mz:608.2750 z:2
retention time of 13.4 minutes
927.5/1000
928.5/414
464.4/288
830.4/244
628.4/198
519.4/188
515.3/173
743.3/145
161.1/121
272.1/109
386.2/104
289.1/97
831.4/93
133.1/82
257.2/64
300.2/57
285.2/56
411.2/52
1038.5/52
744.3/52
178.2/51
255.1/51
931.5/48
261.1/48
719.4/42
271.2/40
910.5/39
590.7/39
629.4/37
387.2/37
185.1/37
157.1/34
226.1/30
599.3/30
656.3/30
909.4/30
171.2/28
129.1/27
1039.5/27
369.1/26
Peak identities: 272.1 = y2, 515.3 = y4, 628.4 = y5, 743.3 = y6, 927.5 = y8, 464.4 = y8 2+, 161.1 = b2, 289.1 = b3, 157.1 = y1-H2O, 255.1 = y2-NH3, 909.4 = y8-H2O, 910.5 = y8-NH3, 1038.5 = y9-NH3, 519.4 = y9-H2O 2+, 271.2 = b3-H2O, 369.1 = b4-NH3, 133.1 = a2, 261.1 = a3, 386.2 = y3 or b4, 830.4 = y7 or b8, 599.3 = precursor-H2O 2+, 629.4 = y5 iso1, 744.3 = y6 iso1, 928.5 = y8 iso1, 1039.5 = y9-NH3 iso1
Ranked matches:
1. GCQPSDIENPR (0.99)
Modifications: none | Formula: C48H78N16O19S | Precursor error: +0.4 ppm | Cleavages seen: 6 of 10 | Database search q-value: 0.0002 | Measured neutral mass: 1214.535 Da

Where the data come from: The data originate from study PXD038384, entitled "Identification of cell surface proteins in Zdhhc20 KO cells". Derived from Mus musculus. Sample details: material: pancreatic cancer cells; genotype: wild type (parental); extract: cell surface biotinylation enrichment. For digestion, trypsin was used. Note that the data were acquired on Orbitrap Fusion Lumos with HCD fragmentation. Low-resolution MS/MS; allow 0.5 m/z on fragment masses.